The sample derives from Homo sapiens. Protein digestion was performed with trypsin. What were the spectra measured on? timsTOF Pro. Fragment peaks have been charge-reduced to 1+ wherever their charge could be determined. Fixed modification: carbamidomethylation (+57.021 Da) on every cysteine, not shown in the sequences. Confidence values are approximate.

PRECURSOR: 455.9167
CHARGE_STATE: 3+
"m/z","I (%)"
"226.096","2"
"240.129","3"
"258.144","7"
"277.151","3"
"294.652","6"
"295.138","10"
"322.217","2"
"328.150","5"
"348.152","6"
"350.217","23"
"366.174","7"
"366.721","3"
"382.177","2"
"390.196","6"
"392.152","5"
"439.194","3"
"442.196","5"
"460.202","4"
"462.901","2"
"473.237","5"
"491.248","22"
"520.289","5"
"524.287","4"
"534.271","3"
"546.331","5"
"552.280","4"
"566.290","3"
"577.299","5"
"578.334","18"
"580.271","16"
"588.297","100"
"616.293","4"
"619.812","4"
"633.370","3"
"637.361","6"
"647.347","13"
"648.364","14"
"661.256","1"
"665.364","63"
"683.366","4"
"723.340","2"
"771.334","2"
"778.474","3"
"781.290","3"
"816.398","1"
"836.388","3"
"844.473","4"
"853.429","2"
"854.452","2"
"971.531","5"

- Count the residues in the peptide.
  Residues: 12.

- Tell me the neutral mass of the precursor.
  The m/z less the proton mass (1.00728), all multiplied by 3, is 1364.728 Da.

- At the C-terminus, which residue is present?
  Lysine (K)

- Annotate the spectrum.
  {"588.297": "y5", "665.364": "b6", "350.217": "b3", "491.248": "y4", "578.334": "b5", "647.347": "b6-H2O", "258.144": "y2-H2O", "390.196": "y3", "294.652": "y5 2+", "442.196": "int PTNE", "577.299": "y10 2+", "473.237": "y4-H2O", "683.366": "y6-H2O"}

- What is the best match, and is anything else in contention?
  - IVHIN[+0.9840]SIPTNEK: high, 98%

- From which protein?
  Synaptopodin-2 (SYNPO2, Q9UMS6), residues 238 to 249.